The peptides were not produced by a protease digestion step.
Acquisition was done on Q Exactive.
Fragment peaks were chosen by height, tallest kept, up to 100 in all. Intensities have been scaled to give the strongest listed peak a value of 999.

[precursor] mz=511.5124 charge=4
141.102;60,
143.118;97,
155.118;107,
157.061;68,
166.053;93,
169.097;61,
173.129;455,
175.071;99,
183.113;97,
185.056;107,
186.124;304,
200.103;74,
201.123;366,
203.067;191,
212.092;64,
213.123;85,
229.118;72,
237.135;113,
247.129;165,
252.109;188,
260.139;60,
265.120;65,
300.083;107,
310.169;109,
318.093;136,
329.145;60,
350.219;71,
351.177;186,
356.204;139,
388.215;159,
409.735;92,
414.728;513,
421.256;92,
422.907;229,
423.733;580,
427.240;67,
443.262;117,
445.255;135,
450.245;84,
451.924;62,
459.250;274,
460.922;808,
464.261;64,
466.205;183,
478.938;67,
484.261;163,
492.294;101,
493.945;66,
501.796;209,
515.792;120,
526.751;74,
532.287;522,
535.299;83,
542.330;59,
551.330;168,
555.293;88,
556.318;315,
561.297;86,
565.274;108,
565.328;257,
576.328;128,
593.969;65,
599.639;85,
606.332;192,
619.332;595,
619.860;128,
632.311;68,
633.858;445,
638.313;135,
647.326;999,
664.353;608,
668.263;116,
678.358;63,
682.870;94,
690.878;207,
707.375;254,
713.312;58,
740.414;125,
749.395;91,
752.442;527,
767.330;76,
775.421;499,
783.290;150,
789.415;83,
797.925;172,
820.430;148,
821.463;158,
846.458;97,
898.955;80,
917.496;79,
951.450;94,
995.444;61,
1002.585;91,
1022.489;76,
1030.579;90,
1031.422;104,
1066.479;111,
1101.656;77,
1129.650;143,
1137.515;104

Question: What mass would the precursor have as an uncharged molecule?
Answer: 2042.020 Da, calculated as (m/z − 1.00728) × 4.

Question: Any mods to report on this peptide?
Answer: No.

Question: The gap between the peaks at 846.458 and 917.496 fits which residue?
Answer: Difference 71.038, in line with alanine (A) (residue mass 71.037).

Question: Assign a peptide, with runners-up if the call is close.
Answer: {"AQRAGYKAAIVHNVDSDDL": "99%"}

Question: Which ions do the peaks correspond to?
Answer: int. DS-CO = 175.071 | int. DS-H2O = 185.056 | b2+ = 200.103 | int. DS = 203.067 | y2-H2O+ = 229.118 | int. VH = 237.135 | y2+ = 247.129 | int. HN = 252.109 | int. DSD-H2O = 300.083 | int. DSD = 318.093 | int. NVD = 329.145 | int. IVH = 350.219 | int. VHN = 351.177 | b3+ = 356.204 | b7++ = 388.215 | b8-H2O++ = 414.728 | int. AIVH = 421.256 | b12+++ = 422.907 | b8++ = 423.733 | b4+ = 427.240 | b9-H2O++ = 450.245 | b9++ = 459.250 | b13+++ = 460.922 | int. IVHN = 464.261 | int. HNVD = 466.205 | b5+ = 484.261 | b14+++ = 493.945 | b10++ = 515.792 | b15+++ = 532.287 | b11-H2O++ = 556.318 | b16+++ = 561.297 | b11++ = 565.328 | b17+++ = 599.639 | a6+ = 619.332 | b12++ = 633.858 | b6+ = 647.326 | b13++ = 690.878 | b14++ = 740.414 | b7+ = 775.421 | b15-NH3++ = 789.415 | b15++ = 797.925 | b8+ = 846.458 | b17++ = 898.955 | b9+ = 917.496 | y9-H2O+ = 995.444 | a10+ = 1002.585 | b10+ = 1030.579 | a11+ = 1101.656 | b11+ = 1129.650